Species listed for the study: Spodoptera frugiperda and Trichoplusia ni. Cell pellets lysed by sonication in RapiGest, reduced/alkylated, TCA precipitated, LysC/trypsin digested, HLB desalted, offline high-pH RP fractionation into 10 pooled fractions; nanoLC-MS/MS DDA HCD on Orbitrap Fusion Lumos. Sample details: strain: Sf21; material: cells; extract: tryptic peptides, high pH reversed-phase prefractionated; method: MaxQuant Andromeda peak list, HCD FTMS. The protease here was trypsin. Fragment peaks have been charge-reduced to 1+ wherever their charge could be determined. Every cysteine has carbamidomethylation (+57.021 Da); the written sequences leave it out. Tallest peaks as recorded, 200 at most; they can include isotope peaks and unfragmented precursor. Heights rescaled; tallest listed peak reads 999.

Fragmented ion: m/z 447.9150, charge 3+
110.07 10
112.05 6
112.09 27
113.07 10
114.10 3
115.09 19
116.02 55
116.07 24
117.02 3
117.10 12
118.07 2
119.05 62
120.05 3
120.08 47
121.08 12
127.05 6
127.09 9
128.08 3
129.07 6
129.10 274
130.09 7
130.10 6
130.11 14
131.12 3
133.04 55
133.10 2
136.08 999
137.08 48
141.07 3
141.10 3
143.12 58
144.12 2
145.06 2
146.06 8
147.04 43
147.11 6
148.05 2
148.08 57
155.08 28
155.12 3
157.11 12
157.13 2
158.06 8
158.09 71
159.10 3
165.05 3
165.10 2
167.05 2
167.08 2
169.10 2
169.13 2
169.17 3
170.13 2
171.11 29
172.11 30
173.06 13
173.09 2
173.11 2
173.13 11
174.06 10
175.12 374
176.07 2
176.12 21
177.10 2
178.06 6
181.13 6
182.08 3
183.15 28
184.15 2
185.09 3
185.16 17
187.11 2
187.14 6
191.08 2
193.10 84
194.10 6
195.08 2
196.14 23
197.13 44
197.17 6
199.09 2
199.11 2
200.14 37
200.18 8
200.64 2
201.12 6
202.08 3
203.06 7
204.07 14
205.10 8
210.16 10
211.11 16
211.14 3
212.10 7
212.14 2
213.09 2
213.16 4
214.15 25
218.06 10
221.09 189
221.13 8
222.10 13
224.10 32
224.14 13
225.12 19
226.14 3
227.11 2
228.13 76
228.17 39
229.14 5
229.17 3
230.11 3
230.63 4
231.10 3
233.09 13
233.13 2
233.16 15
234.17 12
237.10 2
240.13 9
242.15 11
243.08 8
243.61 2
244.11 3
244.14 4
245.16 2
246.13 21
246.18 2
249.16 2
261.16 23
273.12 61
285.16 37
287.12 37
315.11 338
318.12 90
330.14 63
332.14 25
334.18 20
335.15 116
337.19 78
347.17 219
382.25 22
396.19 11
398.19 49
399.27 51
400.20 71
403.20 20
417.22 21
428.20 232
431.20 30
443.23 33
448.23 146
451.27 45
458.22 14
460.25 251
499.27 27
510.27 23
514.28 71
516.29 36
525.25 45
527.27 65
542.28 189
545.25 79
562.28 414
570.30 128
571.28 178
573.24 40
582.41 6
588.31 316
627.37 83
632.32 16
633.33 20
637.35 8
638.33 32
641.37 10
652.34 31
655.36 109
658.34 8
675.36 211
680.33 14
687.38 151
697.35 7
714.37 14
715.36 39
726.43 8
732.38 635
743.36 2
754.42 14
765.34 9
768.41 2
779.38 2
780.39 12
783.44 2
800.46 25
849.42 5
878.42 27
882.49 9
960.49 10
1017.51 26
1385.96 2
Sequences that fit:
1. KVPGCIVQLGDR 99%
Molecular formula: C57H100N18O17S; Calculated monoisotopic mass: 1340.7235 Da; Precursor mass error: -0.2 ppm; Backbone bonds with an ion: 9 of 11; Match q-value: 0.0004; Precursor neutral mass: 1340.723 Da
Assignments: 175.12 = y(1) +R; 347.17 = y(3) +GD; 460.25 = y(4) +L; 230.63 = y(4)++; 588.31 = y(5) +Q; 687.38 = y(6) +V; 800.46 = y(7) +I; 960.49 = y(8) +C; 1017.51 = y(9) +G; 228.17 = b(2) +KV; 382.25 = b(4) +PG; 542.28 = b(5) +C; 655.36 = b(6) +I; 754.42 = b(7) +V; 882.49 = b(8) +Q; 157.11 = y(1)-H2O; 158.09 = y(1)-NH3; 273.12 = y(2)-NH3; 330.14 = y(3)-NH3; 443.23 = y(4)-NH3; 570.30 = y(5)-H2O; 571.28 = y(5)-NH3; 783.44 = y(7)-NH3; 210.16 = b(2)-H2O; 211.14 = b(2)-NH3; 525.25 = b(5)-NH3; 637.35 = b(6)-H2O; 638.33 = b(6)-NH3; 200.18 = a(2); 514.28 = a(5); 627.37 = a(6); 726.43 = a(7); 315.11 = int PGC; 428.20 = int PGCI; 527.27 = int PGCIV; 112.09 = R-NH3 immonium; 133.04 = C(cam) immonium; 159.10 = y(1)-NH3 isotope; 176.12 = y(1) isotope; 229.17 = b(2) isotope